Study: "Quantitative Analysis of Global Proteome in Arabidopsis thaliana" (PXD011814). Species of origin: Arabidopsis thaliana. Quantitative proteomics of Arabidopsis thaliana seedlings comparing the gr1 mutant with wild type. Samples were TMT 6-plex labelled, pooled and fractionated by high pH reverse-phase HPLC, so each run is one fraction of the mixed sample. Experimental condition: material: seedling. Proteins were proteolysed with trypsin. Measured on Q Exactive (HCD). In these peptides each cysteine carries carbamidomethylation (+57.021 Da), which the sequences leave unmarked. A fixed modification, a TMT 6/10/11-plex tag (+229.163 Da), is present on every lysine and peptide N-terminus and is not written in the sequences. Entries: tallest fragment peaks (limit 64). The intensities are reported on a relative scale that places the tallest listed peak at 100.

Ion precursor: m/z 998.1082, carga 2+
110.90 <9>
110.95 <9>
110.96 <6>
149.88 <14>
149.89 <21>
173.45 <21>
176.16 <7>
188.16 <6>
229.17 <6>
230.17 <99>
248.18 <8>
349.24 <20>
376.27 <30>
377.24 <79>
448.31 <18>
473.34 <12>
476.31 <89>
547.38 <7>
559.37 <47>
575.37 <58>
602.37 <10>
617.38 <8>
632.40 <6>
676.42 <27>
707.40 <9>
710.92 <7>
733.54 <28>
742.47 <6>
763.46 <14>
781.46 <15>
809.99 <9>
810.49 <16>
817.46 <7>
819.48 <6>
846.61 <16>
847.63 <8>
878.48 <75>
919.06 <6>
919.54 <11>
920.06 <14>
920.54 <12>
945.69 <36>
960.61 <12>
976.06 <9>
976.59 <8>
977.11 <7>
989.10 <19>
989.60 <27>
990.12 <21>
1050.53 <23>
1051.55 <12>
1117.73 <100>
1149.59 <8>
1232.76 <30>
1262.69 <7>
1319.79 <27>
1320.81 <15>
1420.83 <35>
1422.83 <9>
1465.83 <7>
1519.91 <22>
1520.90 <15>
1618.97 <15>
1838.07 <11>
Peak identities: 230.17 [tag ion] | 349.24 [a1] | 376.27 [y1] | 377.24 [b1] | 448.31 [a2] | 476.31 [b2] | 547.38 [a3] | 559.37 [y6++] | 575.37 [b3] | 676.42 [b4] | 710.92 [y9++] | 733.54 [y2] | 763.46 [b5] | 809.99 [y11++] | 846.61 [y3] | 878.48 [b6] | 945.69 [y4] | 989.10 [p-H2O++] | 989.60 [p-NH3++] | 1050.53 [b8] | 1117.73 [y6] | 1149.59 [b9] | 1232.76 [y7] | 1262.69 [b10] | 1319.79 [y8] | 1420.83 [y9] | 1519.91 [y10] | 1618.97 [y11]
Plausible peptides: {"FVVTSN[Deamidated]GDVLKK": "99%"}
Modifications: deamidation on N6; Theoretical neutral mass: 1994.2021 Da; Precursor mass error: -0.1 ppm; Share of listed intensity explained: 72%; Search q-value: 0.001; Measured neutral mass: 1994.202 Da; Order not shown by the fragments: G7-D8